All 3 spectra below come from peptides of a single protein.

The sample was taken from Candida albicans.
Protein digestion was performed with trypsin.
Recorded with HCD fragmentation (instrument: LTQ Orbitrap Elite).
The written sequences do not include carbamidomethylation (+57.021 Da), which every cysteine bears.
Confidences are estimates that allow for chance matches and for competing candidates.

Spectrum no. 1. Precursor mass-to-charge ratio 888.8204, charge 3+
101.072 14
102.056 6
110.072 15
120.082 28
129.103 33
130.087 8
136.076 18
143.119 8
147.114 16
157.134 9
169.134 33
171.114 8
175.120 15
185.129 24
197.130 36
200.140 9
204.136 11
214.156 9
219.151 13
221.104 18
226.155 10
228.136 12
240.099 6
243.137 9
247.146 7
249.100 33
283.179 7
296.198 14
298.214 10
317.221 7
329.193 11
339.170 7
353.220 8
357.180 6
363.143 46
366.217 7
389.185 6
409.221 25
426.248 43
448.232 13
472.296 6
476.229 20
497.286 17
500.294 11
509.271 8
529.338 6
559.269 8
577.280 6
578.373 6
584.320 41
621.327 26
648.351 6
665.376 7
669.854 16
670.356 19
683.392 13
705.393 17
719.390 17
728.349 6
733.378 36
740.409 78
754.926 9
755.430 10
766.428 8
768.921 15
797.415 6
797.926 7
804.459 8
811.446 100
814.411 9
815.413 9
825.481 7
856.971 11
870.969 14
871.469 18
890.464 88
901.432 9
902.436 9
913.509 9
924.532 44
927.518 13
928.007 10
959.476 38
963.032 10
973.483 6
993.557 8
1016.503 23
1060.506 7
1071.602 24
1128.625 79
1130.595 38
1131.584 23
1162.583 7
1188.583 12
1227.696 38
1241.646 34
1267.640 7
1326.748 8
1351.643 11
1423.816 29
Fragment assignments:
  175.120 y1
  329.193 y3
  426.248 y4
  497.286 y5
  584.320 y6
  683.392 y7
  740.409 y8
  811.446 y9
  924.532 y10
  1071.602 y11
  1128.625 y12
  1227.696 y13
  1423.816 y15
  249.100 b2
  363.143 b3
  476.229 b4
  577.280 b5
  733.378 b6
  959.476 b8
  1016.503 b9
  1241.646 b11
  621.327 b11(2+)
  669.854 b12(2+)
  719.390 b13(2+)
  768.921 b14(2+)
  870.969 b16(2+)
  927.518 b17(2+)
  963.032 b18(2+)
  409.221 y4-17
  665.376 y7-18
  559.269 b5-18
  221.104 a2
  448.232 a4
  157.134 internal IA-28
  169.134 internal PV-28
  185.129 internal IA
  197.130 internal PV
  200.140 internal NL-28
  226.155 internal PK
  228.136 internal NL
  283.179 internal GPK
  296.198 internal PVV
  353.220 internal PVVG
  500.294 internal PVVGF
  509.271 internal PEGPK
  578.373 internal PKPVVG
  101.072 Imm-Q
  102.056 Imm-E
  110.072 Imm-H
  120.082 Imm-F
  670.356 b12(2+)+i
  871.469 b16(2+)+i
Assignment: (-17.03)-QHNLTRPEGPKPVVGFIAGVSAPPGR - near certain, 99%

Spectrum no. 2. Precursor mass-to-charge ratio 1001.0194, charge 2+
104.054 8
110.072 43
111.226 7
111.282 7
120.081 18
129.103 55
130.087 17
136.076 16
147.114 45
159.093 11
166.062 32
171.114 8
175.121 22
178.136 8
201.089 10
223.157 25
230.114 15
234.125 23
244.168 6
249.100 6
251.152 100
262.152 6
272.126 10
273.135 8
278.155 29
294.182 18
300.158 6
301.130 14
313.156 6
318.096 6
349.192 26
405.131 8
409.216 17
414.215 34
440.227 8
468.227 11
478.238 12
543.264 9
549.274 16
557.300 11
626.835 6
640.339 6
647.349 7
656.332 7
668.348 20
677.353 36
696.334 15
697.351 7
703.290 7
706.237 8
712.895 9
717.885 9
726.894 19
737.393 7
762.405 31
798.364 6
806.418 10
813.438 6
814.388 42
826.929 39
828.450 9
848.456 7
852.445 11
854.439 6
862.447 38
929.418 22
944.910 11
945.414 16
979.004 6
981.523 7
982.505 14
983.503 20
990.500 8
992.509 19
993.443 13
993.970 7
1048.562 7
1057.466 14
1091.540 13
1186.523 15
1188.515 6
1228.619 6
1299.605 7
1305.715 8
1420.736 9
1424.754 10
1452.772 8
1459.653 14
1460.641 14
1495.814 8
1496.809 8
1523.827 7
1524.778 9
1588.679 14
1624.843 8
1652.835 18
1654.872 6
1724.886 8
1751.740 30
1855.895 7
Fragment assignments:
  147.114 y1
  278.155 y2
  349.192 y3
  478.238 y4
  549.274 y5
  806.418 y8
  1305.715 y12
  1420.736 y13
  230.114 b3
  468.227 b5
  696.334 b7
  852.445 b8
  1048.562 b10
  626.835 b12(2+)
  677.353 b13(2+)
  1452.772 b14
  726.894 b14(2+)
  1523.827 b15
  762.405 b15(2+)
  1652.835 b16
  826.929 b16(2+)
  862.447 b17(2+)
  129.103 y1-18
  130.087 y1-17
  313.156 b4-18
  668.348 b13-18(2+)
  717.885 b14-18(2+)
  440.227 a5
  1495.814 a15
  992.509 precursor-17(2+)
  272.126 internal AEA
  300.158 internal VAE
  104.054 Imm-M
  110.072 Imm-H
  120.081 Imm-F
  1496.809 a15+i
Assignment: AGTTHLDRPVFGTVAEAMK - near certain, 99%

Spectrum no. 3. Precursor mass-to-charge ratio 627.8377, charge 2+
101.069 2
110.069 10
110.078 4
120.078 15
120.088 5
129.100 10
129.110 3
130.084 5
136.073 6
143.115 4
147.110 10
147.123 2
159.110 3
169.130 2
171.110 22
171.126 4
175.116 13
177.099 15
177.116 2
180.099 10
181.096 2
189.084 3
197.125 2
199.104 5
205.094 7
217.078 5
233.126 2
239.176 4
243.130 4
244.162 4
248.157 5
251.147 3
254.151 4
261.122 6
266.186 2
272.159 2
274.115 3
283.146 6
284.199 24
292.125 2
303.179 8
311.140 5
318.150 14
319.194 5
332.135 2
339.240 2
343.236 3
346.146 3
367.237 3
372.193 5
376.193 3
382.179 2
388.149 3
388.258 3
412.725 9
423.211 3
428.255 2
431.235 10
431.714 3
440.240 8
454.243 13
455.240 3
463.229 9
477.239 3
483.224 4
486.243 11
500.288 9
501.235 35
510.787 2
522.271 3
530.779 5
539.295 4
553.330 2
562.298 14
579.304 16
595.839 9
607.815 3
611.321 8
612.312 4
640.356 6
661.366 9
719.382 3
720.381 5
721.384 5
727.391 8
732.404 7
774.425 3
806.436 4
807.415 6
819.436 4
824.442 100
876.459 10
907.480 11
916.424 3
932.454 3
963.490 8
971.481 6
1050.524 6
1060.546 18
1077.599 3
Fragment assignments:
  303.179 y2
  440.240 y3
  640.356 y5
  727.391 y6
  824.442 y7
  412.725 y7(2+)
  971.481 y8
  486.243 y8(2+)
  284.199 b3
  431.235 b4
  423.211 y3-17
  806.436 y7-18
  807.415 y7-17
  907.480 y8-64
  454.243 y8-64(2+)
  477.239 y8-18(2+)
  266.186 b3-18
  367.237 b4-64
  595.839 precursor-64(2+)
  318.150 internal GIM(+15.99)
  522.271 internal PSSIH
Assignment: IGIM(+15.99)PSSIHQR - near certain, 99%

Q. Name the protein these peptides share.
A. Succinate--CoA ligase [ADP-forming] subunit alpha, mitochondrial (LSC1, Q5A8X6).

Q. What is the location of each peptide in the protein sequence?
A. AGTTHLDRPVFGTVAEAMK (66-84), IGIMPSSIHQR (158-168), QHNLTRPEGPKPVVGFIAGVSAPPGR (247-272).

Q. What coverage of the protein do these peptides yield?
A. They cover 17% of the protein, 56 of its 323 residues.